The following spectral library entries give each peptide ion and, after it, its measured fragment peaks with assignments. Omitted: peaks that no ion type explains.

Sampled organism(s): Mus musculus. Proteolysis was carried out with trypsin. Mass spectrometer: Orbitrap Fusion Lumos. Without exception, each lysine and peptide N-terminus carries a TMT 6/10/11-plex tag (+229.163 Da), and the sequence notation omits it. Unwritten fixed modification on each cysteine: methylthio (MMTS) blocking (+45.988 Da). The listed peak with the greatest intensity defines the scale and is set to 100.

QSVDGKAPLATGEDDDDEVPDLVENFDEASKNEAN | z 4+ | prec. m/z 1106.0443
120.081(8%) [imm F]
133.061(8%) [y1]
185.092(14%) [internal PD-CO]
204.098(7%) [y2]
213.087(69%) [internal PD]
226.082(7%) [internal EN-H2O]
230.170(53%) [whole tag]
244.093(17%) [internal EN]
245.077(10%) [internal ED]
315.130(10%) [y3-H2O]
326.171(59%) [internal EVP]
358.229(18%) [b1]
425.239(17%) [internal VPDL]
445.261(15%) [b2]
516.334(7%) [a3]
537.321(14%) [b6++]
544.329(18%) [b3]
554.282(14%) [internal PDLVE]
572.839(38%) [b7++]
659.356(100%) [b4]
668.324(8%) [y10-H2O++]
677.908(42%) [b9++]
688.382(9%) [internal SKNE]
713.426(43%) [b10++]
763.950(25%) [b11++]
787.412(6%) [y5-NH3]
792.461(11%) [b12++]
804.441(20%) [y5]
856.981(18%) [b13++]
874.446(15%) [y6-NH3]
891.472(40%) [y6]
914.495(24%) [b14++]
945.482(7%) [y7-NH3]
962.509(19%) [y7]
972.008(23%) [b15++]
1029.521(23%) [b16++]
1073.635(13%) [b6]
1074.529(12%) [y8-NH3]
1078.028(7%) [b17-H2O++]
1087.036(55%) [b17++]
1091.551(12%) [y8]
1142.552(9%) [b18-H2O++]
1144.670(18%) [b7]
1151.556(83%) [b18++]
1189.555(6%) [y9-NH3]
1201.089(36%) [b19++]
1206.577(19%) [y9]
1307.132(6%) [b21++]
1307.630(14%) [b21++ 13C]
1353.643(7%) [y10]
1354.649(7%) [y10 13C]
1467.687(7%) [y11]
1579.710(6%) [y12-NH3]
Posterior probability: 99%

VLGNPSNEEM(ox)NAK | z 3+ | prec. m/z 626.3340
226.082(3%) [internal NE-H2O]
230.170(17%) [whole tag]
244.093(4%) [internal NE]
259.075(3%) [internal EM(ox)-H2O]
277.085(2%) [internal EM(ox)]
281.124(4%) [internal NPS-H2O]
299.135(3%) [internal NPS]
301.244(6%) [a1]
329.239(14%) [b1]
346.186(3%) [y4-NH3++]
354.699(2%) [y4++]
373.135(2%) [internal NEE]
376.276(46%) [y1]
428.177(4%) [internal PSNE]
442.323(13%) [b2]
447.313(27%) [y2]
499.344(17%) [b3]
544.329(6%) [y3-NH3]
561.356(30%) [y3]
585.392(14%) [a4]
613.387(100%) [b4]
644.393(17%) [y4-CH4SO]
708.391(12%) [y4]
710.440(3%) [b5]
769.477(5%) [a6]
773.436(11%) [y5-CH4SO]
779.461(7%) [b6-H2O]
780.449(4%) [b6-NH3]
797.472(15%) [b6]
837.434(6%) [y5]
902.478(5%) [y6-CH4SO]
911.514(12%) [b7]
966.476(3%) [y6]
1016.520(5%) [y7-CH4SO]
1040.557(8%) [b8]
1080.518(2%) [y7]
1152.573(2%) [b9-NH3]
1169.599(4%) [b9]
Posterior probability: 99%